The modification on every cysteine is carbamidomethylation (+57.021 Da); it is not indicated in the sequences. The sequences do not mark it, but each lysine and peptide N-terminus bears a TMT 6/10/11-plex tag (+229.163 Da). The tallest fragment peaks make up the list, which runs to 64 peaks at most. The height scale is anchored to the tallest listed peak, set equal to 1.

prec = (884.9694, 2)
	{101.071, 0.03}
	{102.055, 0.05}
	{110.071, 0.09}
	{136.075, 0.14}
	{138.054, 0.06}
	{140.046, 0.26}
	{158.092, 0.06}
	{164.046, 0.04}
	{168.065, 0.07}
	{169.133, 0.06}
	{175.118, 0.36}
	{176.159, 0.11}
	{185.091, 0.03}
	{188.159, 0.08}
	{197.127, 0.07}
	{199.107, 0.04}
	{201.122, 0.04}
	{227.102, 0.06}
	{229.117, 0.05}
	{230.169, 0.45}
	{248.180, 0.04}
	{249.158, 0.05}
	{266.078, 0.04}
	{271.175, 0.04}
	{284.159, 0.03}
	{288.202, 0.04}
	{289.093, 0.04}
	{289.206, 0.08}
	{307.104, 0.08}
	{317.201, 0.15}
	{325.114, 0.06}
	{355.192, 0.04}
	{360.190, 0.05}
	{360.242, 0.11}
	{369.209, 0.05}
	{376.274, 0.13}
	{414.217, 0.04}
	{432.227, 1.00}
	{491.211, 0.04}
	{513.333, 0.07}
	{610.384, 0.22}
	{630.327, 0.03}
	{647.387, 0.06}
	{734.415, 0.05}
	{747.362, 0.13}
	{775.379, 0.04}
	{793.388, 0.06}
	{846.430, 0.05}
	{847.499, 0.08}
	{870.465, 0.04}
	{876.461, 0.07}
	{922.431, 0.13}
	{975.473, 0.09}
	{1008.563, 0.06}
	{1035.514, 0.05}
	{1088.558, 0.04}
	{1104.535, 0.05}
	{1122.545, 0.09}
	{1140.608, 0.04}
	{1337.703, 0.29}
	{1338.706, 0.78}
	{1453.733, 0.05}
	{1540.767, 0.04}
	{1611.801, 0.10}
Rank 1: SDPTYEISPVYLR
Confidence: high, 99%
Calculated mass: 1767.9246 Da
Explained intensity: 53%
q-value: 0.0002
Assignments: b2 432.227 | cleaved tag 230.169 | y1 175.118 | y11 1337.703 | b1 317.201 | immonium Y 136.075 | b6 922.431 | b8 1122.545 | a1 289.206 | y7 847.499 | int(PV) 197.127 | b5 793.388 | y1-NH3 158.092 | y5 647.387 | int(PV-CO) 169.133 | b8-H2O 1104.535 | int(PVY) 360.190 | y6 734.415 | immonium E 102.055 | b7 1035.514 | int(PT) 199.107 | b2-H2O 414.217 | y2 288.202 | y2-NH3 271.175 | int(IS) 201.122 | int(PTYE) 491.211 | b5-H2O 775.379 | b4 630.327 | int(SP) 185.091 | int(SPV) 284.159

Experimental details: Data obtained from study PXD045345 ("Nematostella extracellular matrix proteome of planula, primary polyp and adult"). The sample comes from Nematostella vectensis. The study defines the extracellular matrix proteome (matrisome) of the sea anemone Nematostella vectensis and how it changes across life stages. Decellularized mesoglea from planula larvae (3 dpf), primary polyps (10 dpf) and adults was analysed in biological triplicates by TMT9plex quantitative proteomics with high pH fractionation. Cleavage enzyme: trypsin. Spectrometer: Q Exactive.